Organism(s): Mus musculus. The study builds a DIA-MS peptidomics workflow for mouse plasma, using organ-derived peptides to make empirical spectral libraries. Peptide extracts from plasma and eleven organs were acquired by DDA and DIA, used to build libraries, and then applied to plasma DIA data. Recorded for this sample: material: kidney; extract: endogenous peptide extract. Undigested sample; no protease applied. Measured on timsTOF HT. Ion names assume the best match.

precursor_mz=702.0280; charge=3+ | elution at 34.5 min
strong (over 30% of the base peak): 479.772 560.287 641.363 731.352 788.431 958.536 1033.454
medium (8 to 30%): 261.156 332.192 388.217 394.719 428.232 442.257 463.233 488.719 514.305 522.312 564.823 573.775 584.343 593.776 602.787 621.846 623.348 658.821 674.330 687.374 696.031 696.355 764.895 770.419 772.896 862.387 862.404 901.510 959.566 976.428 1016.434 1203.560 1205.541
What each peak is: 261.16 [y2], 332.19 [y3], 463.23 [y4], 560.29 [y5], 674.33 [y6], 731.35 [y7], 862.39 [y8], 976.43 [y9], 488.72 [y9^2], 1033.45 [y10], 573.78 [y11^2], 1203.56 [y12], 658.82 [y13^2], 388.22 [b4], 584.34 [b6], 641.36 [b7], 788.43 [b8], 394.72 [b8^2], 901.51 [b9], 958.54 [b10], 479.77 [b10^2], 564.82 [b12^2], 621.85 [b13^2], 687.37 [b14^2], 772.90 [b16^2], 1016.43 [y10-NH3], 593.78 [y12-NH3^2], 623.35 [b7-H2O], 770.42 [b8-H2O], 442.26 [b9-H2O^2], 696.03 [prec-H2O^3], 696.36 [prec-NH3^3], 428.23 [int PMAK], 514.31 [int PVGFI]
Best match: ASKTPVGFIGLGNMGNPMAKN (0.99)
Mods: none
Molecular formula: C91H150N26O27S2
Monoisotopic mass: 2103.0605 Da
Precursor error: +0.8 ppm
Intensity explained: 93%
Organism: Mus musculus
Order taken from the database: A1-T4, P5-V6, K20-N21